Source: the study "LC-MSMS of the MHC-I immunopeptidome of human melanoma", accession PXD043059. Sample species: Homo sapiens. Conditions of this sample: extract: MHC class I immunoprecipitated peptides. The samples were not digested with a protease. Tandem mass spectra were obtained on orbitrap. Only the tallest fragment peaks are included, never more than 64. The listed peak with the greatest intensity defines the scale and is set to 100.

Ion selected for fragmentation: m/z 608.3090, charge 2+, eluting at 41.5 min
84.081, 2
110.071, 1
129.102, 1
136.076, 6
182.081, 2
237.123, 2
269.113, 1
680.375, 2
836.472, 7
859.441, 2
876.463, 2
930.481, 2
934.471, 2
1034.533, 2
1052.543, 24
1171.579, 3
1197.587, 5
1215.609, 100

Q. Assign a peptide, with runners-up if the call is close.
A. YTDRALRASY
Est. probability: 99%
Next best: -

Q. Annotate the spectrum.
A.
182.081,y1
269.113,y2
680.375,y6
836.472,y7
1052.543,y9
876.463,b7
1034.533,b9
934.471,y8-NH3
859.441,b7-NH3
930.481,b8-NH3
237.123,a2
1215.609,p
136.076,imm(Y)